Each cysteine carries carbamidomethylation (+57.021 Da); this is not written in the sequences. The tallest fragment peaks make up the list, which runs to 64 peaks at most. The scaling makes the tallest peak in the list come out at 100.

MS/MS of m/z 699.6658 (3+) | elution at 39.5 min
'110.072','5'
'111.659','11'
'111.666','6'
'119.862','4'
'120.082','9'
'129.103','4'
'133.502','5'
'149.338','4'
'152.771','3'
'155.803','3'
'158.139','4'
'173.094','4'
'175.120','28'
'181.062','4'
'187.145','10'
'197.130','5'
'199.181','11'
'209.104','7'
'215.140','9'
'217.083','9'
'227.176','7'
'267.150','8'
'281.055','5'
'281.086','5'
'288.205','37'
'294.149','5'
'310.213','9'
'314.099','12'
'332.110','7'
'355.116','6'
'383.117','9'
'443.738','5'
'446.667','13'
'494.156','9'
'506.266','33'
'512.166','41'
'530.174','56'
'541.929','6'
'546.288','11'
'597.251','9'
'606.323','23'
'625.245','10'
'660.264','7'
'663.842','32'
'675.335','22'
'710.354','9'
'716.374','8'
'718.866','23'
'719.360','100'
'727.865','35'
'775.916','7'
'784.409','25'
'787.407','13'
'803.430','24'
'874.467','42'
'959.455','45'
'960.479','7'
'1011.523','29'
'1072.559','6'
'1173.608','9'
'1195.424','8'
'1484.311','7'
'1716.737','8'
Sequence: [Gln->pyro-Glu]-QSDDTIQDSLHAKEEELR (secure, 99%)
Modified residues: cyclisation to pyroglutamate on the N-terminus
Precursor error: +4.7 ppm
Matched intensity: 68%
Cleavages seen: 12 of 17
From protein: Outer dynein arm-docking complex subunit 3 (ODAD3, A5D8V7)
Residues: 330-347
Neutral mass: 2095.976 Da
Residues the ladder does not order: Q1-D3, D4-T5, S9-L10
Explained peaks: {"110.072": "imm(H)", "175.120": "y1", "181.062": "b2-H2O", "187.145": "int TI-CO", "197.130": "int TI-H2O", "209.104": "int HA", "215.140": "int TI", "217.083": "int DT", "288.205": "y2", "314.099": "b3", "332.110": "int DDT", "506.266": "y8^2", "512.166": "b5-H2O", "530.174": "b5", "546.288": "y4", "606.323": "y10^2", "625.245": "b6-H2O", "663.842": "y11^2", "675.335": "y5", "718.866": "y12-H2O^2", "719.360": "y12-NH3^2", "727.865": "y12^2", "784.409": "y13^2", "803.430": "y6", "874.467": "y7", "1011.523": "y8"}

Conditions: Sample organism: Homo sapiens. The data were collected using HCD fragmentation.